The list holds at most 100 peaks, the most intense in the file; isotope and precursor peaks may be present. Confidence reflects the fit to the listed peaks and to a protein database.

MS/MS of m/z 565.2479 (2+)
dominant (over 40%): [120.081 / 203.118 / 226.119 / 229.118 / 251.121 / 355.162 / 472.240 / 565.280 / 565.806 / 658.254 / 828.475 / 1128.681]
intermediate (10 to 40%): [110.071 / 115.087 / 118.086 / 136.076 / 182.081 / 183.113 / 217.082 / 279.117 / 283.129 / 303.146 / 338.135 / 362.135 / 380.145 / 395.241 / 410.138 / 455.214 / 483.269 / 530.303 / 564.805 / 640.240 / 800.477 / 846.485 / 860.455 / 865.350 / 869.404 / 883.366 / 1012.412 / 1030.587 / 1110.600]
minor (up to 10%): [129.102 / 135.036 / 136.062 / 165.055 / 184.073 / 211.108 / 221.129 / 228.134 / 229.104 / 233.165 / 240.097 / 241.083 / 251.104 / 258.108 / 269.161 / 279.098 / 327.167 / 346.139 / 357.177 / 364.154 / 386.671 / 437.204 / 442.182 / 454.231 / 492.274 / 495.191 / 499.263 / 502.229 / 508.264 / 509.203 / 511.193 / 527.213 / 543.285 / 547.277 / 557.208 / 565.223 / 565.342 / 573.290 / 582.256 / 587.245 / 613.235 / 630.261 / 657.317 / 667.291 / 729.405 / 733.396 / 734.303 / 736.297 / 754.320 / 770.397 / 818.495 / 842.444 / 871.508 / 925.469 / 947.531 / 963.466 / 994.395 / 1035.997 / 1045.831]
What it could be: {"FMYDTPQEV": "99%"}
PTMs: none
Precursor error: +1.3 ppm
Share of listed intensity explained: 40%
Bond coverage: 6 of 8
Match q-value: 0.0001
Protein: Complement factor B (CFB, P00751)
Protein positions: 222-230
Species: Homo sapiens
Neutral mass: 1128.481 Da
Residues whose order the peaks leave open: F1-M2, P6-Q7
Peaks accounted for: 118.086: y1; 120.081: imm(F); 136.076: imm(Y); 229.118: y2-H2O; 251.121: a2; 279.117: b2; 327.167: int(TPQ); 355.162: int(PQE); 357.177: y3-H2O; 362.135: int(YDT-H2O); 380.145: int(YDT); 410.138: int(MYD); 442.182: b3; 454.231: y4-H2O; 455.214: y4-NH3; 472.240: y4; 557.208: b4; 573.290: y5; 630.261: a5; 640.240: b5-H2O; 658.254: b5; 865.350: b7-H2O; 883.366: b7; 994.395: b8-H2O; 1012.412: b8

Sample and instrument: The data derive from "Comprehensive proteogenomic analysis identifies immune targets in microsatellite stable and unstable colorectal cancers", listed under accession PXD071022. The material is from Homo sapiens. Conditions of this sample: material: primary tumor tissue (colon); clinical group: colorectal adenocarcinoma; extract: HLA class I peptides (W6/32 immunoprecipitation). Digestion enzyme: none used. Run on Orbitrap Ascend.